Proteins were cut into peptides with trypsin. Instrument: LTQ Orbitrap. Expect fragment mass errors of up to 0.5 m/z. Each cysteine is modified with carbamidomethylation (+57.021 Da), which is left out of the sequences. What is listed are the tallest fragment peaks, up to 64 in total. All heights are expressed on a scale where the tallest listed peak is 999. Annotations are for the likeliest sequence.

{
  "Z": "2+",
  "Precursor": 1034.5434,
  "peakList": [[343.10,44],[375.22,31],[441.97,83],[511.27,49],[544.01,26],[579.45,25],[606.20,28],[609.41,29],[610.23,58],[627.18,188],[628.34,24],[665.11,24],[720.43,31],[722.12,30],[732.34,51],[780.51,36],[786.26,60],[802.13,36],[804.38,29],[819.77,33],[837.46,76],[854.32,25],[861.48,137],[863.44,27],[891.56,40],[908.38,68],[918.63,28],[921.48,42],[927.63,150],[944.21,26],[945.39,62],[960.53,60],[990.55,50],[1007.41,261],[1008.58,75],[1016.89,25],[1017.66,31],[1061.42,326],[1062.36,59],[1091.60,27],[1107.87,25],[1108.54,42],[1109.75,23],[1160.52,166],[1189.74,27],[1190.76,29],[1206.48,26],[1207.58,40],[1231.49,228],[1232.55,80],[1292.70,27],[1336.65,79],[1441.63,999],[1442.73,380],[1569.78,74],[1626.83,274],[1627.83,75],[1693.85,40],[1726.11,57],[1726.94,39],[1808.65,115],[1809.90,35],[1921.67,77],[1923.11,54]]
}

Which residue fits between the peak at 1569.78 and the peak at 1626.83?
Here the gap is 57.05, a match for glycine (G) with its residue mass of 57.02.

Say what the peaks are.
375.22 = y3 +DIK; 732.34 = y6 +DLE; 861.48 = y7 +E; 960.53 = y8 +V; 1061.42 = y9 +T; 1160.52 = y10 +V; 1231.49 = y11 +A; 1441.63 = y13 +PI; 1569.78 = y14 +Q; 1626.83 = y15 +G; 863.44 = y16^2 +V; 927.63 = y17^2 +Q; 343.10 = b3 +DVQ; 441.97 = b4 +V; 627.18 = b6 +GQ; 837.46 = b8 +PI; 908.38 = b9 +A; 1007.41 = b10 +V; 1108.54 = b11 +T; 1207.58 = b12 +V; 1336.65 = b13 +E; 1693.85 = b16 +DLE; 1808.65 = b17 +D; 610.23 = b6-NH3; 990.55 = b10-NH3; 1091.60 = b11-NH3; 628.34 = b6+i; 1008.58 = b10+i; 1062.36 = y9+i; 1232.55 = y11+i; 1442.73 = y13+i; 1627.83 = y15+i

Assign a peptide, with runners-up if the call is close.
1) DVQVGQPIAVTVEDLEDIK 0.99

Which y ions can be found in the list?
y3, y6, y7, y8, y9, y10, y11, y13, y14, y15, y16 and y17.

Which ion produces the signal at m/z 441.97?
The peak at m/z 441.97 is b4: the first 4 residues (DVQV), charge 1+.

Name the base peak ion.
The ion observed at m/z 1441.63 is y13. It represents the last 13 residues (PIAVTVEDLEDIK), charge 1+.